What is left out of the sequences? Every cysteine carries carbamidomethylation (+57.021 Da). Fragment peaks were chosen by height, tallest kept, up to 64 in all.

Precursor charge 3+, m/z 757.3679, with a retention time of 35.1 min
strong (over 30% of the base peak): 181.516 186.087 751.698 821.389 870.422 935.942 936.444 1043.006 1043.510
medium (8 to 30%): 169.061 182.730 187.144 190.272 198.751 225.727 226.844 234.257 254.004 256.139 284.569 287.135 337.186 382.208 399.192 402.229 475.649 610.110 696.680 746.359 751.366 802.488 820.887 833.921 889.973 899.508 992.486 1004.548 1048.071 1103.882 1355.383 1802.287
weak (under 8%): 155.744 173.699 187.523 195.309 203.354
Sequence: GQTLMVFNEMDSDKNGKVTR
Confidence: 0.90
PTMs: none
Molecular formula: C94H156N28O33S2
Calculated mass: 2269.0831 Da
Precursor error: -0.5 ppm
Matched intensity: 47%
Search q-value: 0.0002
Interpreted peaks:
m/z 802.488: y7
m/z 1004.548: y9
m/z 820.887: y14²⁺
m/z 870.422: y15²⁺
m/z 935.942: y16²⁺
m/z 992.486: y17²⁺
m/z 1043.006: y18²⁺
m/z 186.087: b2
m/z 287.135: b3
m/z 899.508: y8-H2O
m/z 169.061: b2-NH3
m/z 382.208: b4-H2O
m/z 751.366: prec-H2O³⁺
m/z 751.698: prec-NH3³⁺
m/z 821.389: y14²⁺ iso1
m/z 936.444: y16²⁺ iso1

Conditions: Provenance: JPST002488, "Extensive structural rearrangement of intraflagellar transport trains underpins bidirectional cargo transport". Organism of origin: Chlamydomonas reinhardtii. The study determines the structure of retrograde intraflagellar transport trains in Chlamydomonas cilia using cryo-electron tomography and in situ cross-linking mass spectrometry. Cilia from a temperature-sensitive dynein-2 mutant, shifted to the restrictive temperature to enrich retrograde trains, were cross-linked with DSSO during deciliation. Size-exclusion fractions of the digest were analysed by LC-MS in two independent preparations. Sample details: strain: CC-4422 (dhc1b-3, mt+); genotype: dhc1b-3 temperature-sensitive dynein-2 heavy chain mutant; material: cilia; treatment: 34 °C for 10 hours, in situ DSSO cross-linking; medium: Tris-acetate-phosphate (TAP); extract: DSSO cross-linked peptides, size exclusion chromatography fraction; fraction: SEC C4. For digestion, trypsin was used. The mass spectrometer used for acquisition was Orbitrap Eclipse.